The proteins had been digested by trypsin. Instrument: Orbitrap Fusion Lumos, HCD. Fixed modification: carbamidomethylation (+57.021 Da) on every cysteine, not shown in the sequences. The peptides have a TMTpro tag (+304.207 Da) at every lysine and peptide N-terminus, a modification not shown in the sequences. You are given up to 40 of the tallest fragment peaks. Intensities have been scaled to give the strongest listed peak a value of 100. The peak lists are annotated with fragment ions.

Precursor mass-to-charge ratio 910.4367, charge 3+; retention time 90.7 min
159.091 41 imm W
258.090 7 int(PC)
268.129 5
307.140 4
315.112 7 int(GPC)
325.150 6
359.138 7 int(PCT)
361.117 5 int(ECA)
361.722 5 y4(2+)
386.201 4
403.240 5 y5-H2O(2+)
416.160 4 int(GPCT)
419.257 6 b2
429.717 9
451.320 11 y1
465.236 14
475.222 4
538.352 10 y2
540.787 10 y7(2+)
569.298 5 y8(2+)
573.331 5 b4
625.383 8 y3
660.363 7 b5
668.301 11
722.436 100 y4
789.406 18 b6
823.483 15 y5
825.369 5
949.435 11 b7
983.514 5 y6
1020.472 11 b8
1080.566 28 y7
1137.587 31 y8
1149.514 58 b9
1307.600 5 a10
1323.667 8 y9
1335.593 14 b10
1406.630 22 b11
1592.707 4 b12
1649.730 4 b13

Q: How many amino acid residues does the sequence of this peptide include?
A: 20 residues in total.

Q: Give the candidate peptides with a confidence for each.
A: GGPGSECAEWAWGPCTPSSK
How sure: 99%